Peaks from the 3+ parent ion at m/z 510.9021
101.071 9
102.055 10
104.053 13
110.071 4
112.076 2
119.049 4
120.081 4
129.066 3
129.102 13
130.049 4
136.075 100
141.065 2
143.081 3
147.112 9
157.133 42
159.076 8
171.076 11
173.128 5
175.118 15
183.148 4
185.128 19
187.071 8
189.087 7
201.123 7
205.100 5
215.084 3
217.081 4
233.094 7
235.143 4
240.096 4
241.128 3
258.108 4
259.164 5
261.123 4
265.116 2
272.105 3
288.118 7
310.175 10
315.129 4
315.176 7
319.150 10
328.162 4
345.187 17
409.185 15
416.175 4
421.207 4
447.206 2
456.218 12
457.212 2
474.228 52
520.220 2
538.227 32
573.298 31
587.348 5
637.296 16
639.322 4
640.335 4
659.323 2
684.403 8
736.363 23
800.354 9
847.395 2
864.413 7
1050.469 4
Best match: ALMTGEQYVESM[Oxidation]R - very strong
PTMs: oxidation on M12
Elemental formula: C63H103N17O23S2
Mass error: -0.6 ppm
Intensity explained: 75%
Bond coverage: 6 of 12
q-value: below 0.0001
Protein: 4-hydroxybutyryl-CoA dehydratase/vinylacetyl-CoA-Delta-isomerase (HMPREF9195_01869, A0AA87NQI7)
Residues: 2-14
Order not shown by the fragments: A1-L2, M3-Q7, S11-M12
Ion assignments:
101.071: imm. Q
102.055: imm. E
104.053: imm. M
136.075: imm. Y
141.065: internal TG-18
157.133: a2
159.076: internal TG
175.118: y1
185.128: b2
187.071: internal GE
189.087: internal ES-28
205.100: internal MT-28
215.084: internal MT-18
217.081: internal ES
233.094: internal MT
240.096: internal EQ-18
258.108: internal EQ
288.118: internal TGE
315.129: internal GEQ
319.150: y5(2+)
345.187: y3-64
409.185: y3
416.175: internal TGEQ
474.228: y4-64
520.220: y4-18
538.227: y4
573.298: y5-64
637.296: y5
736.363: y6-64
800.354: y6
864.413: y7-64

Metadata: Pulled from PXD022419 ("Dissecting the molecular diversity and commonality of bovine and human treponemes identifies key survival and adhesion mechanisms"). Recorded for this sample: material: cell pellet. The protease used was trypsin. The data come from Q Exactive.